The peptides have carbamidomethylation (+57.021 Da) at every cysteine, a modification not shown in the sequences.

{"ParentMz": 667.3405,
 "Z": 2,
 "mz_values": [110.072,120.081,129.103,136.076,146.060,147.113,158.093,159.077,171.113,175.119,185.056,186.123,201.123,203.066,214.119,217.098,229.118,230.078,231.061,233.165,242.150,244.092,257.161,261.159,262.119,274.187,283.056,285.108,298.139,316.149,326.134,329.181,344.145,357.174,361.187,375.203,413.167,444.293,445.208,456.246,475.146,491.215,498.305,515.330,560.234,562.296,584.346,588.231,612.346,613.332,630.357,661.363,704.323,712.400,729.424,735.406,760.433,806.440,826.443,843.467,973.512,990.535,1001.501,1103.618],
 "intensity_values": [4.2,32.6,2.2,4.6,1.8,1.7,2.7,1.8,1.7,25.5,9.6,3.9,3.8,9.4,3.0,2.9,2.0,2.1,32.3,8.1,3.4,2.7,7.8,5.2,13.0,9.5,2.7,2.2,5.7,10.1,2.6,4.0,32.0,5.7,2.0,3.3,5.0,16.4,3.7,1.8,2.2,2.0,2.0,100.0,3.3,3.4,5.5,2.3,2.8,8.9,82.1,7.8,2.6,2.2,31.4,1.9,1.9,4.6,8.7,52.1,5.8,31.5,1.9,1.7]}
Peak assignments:
m/z 175.119: y1 +R
m/z 274.187: y2 +V
m/z 444.293: y4 +GI
m/z 515.330: y5 +A
m/z 630.357: y6 +N[Deamidated]
m/z 729.424: y7 +V
m/z 843.467: y8 +N
m/z 990.535: y9 +F
m/z 1103.618: y10 +L
m/z 231.061: b2 +DD
m/z 344.145: b3 +L
m/z 491.215: b4 +F
m/z 704.323: b6 +NV
m/z 158.093: y1-NH3
m/z 257.161: y2-NH3
m/z 498.305: y5-NH3
m/z 613.332: y6-NH3
m/z 712.400: y7-NH3
m/z 826.443: y8-NH3
m/z 973.512: y9-NH3
m/z 326.134: b3-H2O
m/z 588.231: b5-NH3
m/z 203.066: a2
m/z 316.149: a3
m/z 171.113: int GI
m/z 186.123: int NV-CO
m/z 201.123: int DL-CO
m/z 214.119: int NV
m/z 229.118: int DL
m/z 233.165: int LF-CO
m/z 242.150: int AGI
m/z 244.092: int N[Deamidated]AG
m/z 261.159: int LF
m/z 262.119: int FN
m/z 357.174: int N[Deamidated]AGI
m/z 361.187: int FNV
m/z 375.203: int LFN
m/z 120.081: imm. F
Likeliest peptide: DDLFNVN[Deamidated]AGIVR
Probability correct: 99%
Elemental formula: C58H92N16O20
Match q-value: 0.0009
Measured neutral mass: 1332.666 Da
Residues whose order the peaks leave open: G9-I10

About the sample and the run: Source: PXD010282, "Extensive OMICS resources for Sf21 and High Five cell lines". The study's record names Spodoptera frugiperda and Trichoplusia ni. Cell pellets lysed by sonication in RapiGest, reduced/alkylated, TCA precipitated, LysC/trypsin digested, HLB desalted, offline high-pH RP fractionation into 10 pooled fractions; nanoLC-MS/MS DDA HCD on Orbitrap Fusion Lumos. Recorded for this sample: strain: Sf21; material: cells; extract: tryptic peptides, high pH reversed-phase prefractionated; method: MaxQuant Andromeda peak list, HCD FTMS. Cleavage enzyme: trypsin. Processing: isotope clusters collapsed and converted to charge 1; other peaks left as measured.